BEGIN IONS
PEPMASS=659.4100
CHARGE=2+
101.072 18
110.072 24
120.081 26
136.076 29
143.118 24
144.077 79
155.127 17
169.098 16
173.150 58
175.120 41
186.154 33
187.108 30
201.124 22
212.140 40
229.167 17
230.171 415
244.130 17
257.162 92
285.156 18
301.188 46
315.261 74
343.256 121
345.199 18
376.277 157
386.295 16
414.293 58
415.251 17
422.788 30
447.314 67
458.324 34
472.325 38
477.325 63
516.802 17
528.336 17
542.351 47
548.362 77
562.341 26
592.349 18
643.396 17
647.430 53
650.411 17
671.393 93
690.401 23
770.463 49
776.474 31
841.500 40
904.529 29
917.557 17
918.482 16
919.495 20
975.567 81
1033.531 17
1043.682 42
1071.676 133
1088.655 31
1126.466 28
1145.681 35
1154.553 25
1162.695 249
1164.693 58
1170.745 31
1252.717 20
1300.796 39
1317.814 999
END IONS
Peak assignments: 376.277 = y1 +K(+229.16), 477.325 = y2 +T, 548.362 = y3 +A, 647.430 = y4 +V, 776.474 = y5 +E, 904.529 = y6 +Q, 975.567 = y7 +A, 343.256 = b1 +(+229.16)-L, 414.293 = b2 +A, 542.351 = b3 +Q, 671.393 = b4 +E, 770.463 = b5 +V, 841.500 = b6 +A, 315.261 = a1, 386.295 = a2, 643.396 = a4, 650.411 = precursor-18^2+, 1317.814 = precursor, 101.072 = immonium Q, 230.171 = whole tag
ID: (+229.16)-LAQEVATK(+229.16) 0.99
Modified residues: a TMT 6/10/11-plex tag on the N-terminus and a TMT 6/10/11-plex tag on K8; Cleavages seen: 7 of 7; Cleavage: one end was not made by the enzyme; Residues the ladder does not order: none

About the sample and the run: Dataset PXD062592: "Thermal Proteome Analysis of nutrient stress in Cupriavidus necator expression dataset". The sample derives from Cupriavidus necator H16. Conditions of this sample: strain: H16; material: cells. The proteins were cleaved with trypsin. Instrument used: Q Exactive. These are deconvoluted peaks, so an ion of higher charge, the precursor included, can appear at its 1+ m/z.